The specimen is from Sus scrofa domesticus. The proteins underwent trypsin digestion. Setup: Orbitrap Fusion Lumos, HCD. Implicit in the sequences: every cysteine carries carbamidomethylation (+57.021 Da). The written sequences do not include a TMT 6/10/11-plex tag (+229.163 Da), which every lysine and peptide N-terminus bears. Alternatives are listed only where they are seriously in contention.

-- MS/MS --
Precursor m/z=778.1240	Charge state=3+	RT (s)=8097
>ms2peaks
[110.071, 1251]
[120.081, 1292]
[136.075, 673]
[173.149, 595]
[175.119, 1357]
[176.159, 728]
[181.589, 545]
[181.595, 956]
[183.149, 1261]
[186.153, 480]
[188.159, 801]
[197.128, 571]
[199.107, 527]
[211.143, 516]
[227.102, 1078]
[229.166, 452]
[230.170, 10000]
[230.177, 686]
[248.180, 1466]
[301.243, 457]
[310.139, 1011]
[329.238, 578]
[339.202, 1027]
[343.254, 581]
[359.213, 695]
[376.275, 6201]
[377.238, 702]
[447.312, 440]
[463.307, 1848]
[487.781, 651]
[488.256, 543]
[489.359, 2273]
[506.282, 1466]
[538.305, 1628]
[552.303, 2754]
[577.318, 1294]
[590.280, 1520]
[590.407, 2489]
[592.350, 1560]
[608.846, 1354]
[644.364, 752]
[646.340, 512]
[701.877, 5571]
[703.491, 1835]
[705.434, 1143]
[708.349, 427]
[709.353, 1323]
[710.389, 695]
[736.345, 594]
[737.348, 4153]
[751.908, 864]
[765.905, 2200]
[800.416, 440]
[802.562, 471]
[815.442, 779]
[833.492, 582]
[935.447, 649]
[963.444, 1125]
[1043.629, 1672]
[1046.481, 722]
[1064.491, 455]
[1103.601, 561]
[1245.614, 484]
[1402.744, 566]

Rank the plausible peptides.
EEKEELADQVLTLK
Confidence: 0.99
Close rivals: nothing close

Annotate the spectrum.
y1 +K = 376.275, y2 +L = 489.359, y3 +T = 590.407, y4 +L = 703.491, y5 +V = 802.562, b1 +E = 359.213, b2 +E = 488.256, b4 2+ +KE = 487.781, b5 +E = 1103.601, b5 2+ = 552.303, b6 2+ +L = 608.846, b7 2+ +A = 644.364, b8 +D = 1402.744, b8 2+ = 701.877, b9 2+ +Q = 765.905, b10 2+ +V = 815.442, intact tag = 230.170
Further peaks fit a co-eluting peptide: FEACPETQVPLQLESK (3+, m/z 778.75): y2 = 463.307, b2 = 506.282, b3 = 577.318, y3 = 592.350, y4 = 705.434, b4 = 737.348, y5 = 833.492, b6 = 963.444, y7 = 1043.629, b7 = 1064.491